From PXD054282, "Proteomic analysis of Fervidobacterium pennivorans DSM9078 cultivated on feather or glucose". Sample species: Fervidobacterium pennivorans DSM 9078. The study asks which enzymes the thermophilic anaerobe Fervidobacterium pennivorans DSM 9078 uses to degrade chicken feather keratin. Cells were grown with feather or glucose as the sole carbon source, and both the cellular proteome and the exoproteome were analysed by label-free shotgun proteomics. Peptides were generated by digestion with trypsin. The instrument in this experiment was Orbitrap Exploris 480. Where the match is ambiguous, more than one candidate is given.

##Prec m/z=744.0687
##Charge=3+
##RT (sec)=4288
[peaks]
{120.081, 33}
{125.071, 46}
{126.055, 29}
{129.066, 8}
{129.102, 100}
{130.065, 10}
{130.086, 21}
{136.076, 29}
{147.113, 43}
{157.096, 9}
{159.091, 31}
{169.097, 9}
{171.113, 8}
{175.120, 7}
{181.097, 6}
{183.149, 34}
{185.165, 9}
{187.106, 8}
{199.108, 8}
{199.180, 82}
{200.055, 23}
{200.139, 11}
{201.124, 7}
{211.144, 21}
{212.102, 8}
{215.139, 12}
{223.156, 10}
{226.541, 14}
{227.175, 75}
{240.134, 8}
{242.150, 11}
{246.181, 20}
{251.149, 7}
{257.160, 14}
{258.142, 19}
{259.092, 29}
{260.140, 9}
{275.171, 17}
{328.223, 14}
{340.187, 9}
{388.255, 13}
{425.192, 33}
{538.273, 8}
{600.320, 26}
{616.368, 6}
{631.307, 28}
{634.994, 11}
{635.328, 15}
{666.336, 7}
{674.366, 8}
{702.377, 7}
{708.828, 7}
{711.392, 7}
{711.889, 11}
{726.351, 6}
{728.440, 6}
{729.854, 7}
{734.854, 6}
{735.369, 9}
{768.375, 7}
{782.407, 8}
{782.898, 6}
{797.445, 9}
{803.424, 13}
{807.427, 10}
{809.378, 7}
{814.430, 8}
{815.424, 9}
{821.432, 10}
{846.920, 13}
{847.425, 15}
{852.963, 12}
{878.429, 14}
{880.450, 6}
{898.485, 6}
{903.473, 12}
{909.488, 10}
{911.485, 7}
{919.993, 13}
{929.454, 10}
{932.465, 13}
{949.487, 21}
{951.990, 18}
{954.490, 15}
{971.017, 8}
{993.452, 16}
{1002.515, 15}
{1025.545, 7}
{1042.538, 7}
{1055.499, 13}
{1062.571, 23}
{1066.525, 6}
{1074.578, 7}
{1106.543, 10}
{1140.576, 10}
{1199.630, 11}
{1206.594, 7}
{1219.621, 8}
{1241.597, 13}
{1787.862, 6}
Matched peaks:
* 147.113 = y1 +K
* 275.171 = y2 +Q
* 388.255 = y3 +I
* 616.368 = y5 +EV
* 878.429 = y7 +M[Oxidation]D
* 993.452 = y8 +D
* 1106.543 = y9 +I
* 1219.621 = y10 +L
* 674.366 = y11++ +K
* 782.407 = y13++ +SE
* 846.920 = y14++ +E
* 903.473 = y15++ +I
* 951.990 = y16++ +P
* 634.994 = y16+++
* 1002.515 = y17++ +T
* 227.175 = b2 +IL
* 328.223 = b3 +T
* 1042.538 = b18++
* 129.102 = y1-H2O
* 130.086 = y1-NH3
* 257.160 = y2-H2O
* 258.142 = y2-NH3
* 814.430 = y7-CH4SO
* 929.454 = y8-CH4SO
* 919.993 = y16-CH4SO++
* 199.180 = a2
* 340.187 = internal PIE
* 635.328 = y16+++ 13C
* 847.425 = y14++ 13C
Potential peptides:
* ILTPIESEKLIDM[Oxidation]DEVIQK: 99%
Error: +1.3 ppm
Bonds covered: 14 of 18
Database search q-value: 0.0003
From protein: ATP-dependent protease ATPase subunit HslU (hslU, H9UA01)
Neutral mass: 2229.184 Da
Order not shown by the fragments: S7-E8, M13-D14, E15-V16